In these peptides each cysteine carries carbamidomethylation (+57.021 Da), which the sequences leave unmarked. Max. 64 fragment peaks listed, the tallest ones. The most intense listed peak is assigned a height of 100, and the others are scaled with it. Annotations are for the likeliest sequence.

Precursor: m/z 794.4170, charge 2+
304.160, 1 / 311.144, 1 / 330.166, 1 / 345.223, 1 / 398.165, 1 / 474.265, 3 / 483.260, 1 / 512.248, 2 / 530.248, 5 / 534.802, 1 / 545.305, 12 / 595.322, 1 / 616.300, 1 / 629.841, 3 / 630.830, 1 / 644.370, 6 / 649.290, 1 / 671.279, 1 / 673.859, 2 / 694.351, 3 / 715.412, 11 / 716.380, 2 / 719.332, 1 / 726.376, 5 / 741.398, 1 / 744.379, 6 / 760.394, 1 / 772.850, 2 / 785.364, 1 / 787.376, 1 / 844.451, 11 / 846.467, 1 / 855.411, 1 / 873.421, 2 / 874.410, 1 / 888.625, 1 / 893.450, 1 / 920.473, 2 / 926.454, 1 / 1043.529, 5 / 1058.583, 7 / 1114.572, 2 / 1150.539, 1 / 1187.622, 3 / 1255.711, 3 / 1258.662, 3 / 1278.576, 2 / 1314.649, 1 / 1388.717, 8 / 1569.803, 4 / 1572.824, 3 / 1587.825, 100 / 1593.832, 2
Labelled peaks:
  330.166 b3
  345.223 y3
  474.265 y4
  530.248 b5
  545.305 y5
  629.841 y11(2+)
  644.370 y6
  694.351 y12(2+)
  715.412 y7
  716.380 a6
  726.376 b6-H2O
  744.379 b6
  844.451 y8
  855.411 b7-H2O
  873.421 b7
  926.454 b8-H2O
  1043.529 b9
  1058.583 y9
  1114.572 b10
  1187.622 y10
  1258.662 y11
  1314.649 b12
  1587.825 precursor
Suggested sequence: SLEAEK[+86.0368]EAVAEAVR
Estimated probability: 0.90
Modifications: hydroxyisobutyrylation on K6
Monoisotopic mass: 1586.8152 Da
Precursor mass error: +2.7 ppm
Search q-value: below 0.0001
Taxon: Mus musculus

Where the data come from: The specimen is from Mus musculus. The study asks whether protein lactylation drives the transition from acute kidney injury to chronic kidney disease in mice. Severe and moderate ischemic AKI models (35 or 25 min bilateral renal ischemia) were compared, and the lactylome of kidney tissue was profiled over time after injury. Experimental condition: material: kidney. Protease: trypsin. Instrument for these spectra: timsTOF Pro. The software merged each recognised isotope cluster into one peak at charge 1.